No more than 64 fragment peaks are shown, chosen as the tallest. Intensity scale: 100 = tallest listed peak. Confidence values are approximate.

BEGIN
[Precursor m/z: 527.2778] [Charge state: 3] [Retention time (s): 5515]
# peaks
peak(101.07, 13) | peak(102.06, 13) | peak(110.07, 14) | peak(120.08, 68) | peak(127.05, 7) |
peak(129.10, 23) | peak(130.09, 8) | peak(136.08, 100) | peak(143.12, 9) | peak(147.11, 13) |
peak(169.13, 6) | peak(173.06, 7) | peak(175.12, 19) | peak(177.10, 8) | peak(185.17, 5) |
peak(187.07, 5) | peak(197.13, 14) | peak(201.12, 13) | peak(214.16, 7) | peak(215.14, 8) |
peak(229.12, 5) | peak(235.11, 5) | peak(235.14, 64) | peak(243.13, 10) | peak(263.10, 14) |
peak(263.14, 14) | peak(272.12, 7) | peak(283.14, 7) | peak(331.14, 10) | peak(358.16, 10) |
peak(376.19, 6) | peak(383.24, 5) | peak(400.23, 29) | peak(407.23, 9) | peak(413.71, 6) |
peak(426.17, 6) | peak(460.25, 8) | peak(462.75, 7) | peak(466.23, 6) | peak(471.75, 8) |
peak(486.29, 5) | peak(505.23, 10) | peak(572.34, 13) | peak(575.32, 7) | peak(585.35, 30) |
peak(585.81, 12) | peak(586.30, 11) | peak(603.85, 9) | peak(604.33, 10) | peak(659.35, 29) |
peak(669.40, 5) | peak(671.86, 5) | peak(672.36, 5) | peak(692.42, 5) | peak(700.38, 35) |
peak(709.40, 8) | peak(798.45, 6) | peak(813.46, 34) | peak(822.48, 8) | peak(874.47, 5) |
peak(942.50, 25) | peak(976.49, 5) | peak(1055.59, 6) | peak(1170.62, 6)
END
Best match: none found
Neutral mass: 1578.812 Da

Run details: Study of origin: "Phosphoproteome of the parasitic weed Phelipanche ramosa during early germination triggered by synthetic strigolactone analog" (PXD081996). The peptides result from digestion with trypsin. Run on Orbitrap Exploris 240, fragmented with HCD.